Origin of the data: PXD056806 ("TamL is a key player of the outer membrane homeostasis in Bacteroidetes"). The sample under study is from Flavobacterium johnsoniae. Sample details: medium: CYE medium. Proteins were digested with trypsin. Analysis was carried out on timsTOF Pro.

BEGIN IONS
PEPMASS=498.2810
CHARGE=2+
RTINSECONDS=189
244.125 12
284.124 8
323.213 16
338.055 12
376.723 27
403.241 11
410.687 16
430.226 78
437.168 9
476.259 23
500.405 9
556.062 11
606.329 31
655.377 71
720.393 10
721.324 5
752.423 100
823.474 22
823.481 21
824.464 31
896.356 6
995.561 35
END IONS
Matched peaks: 430.226 -> y4, 655.377 -> y6 +PK, 752.423 -> y7 +P, 376.723 -> y7^2, 823.474 -> y8 +A, 244.125 -> b3 +TAA, 720.393 -> b8, 284.124 -> internal PGE
What it could be: {"TAAPPKPGEK": "very strong, 99%"}
Molecular formula: C44H74N12O14; Theoretical neutral mass: 994.5447 Da; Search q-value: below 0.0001; From protein: Protein involved in gliding motility SprA (SAMN05444388_101261, A0A1M5G5I4); Organism: Flavobacterium johnsoniae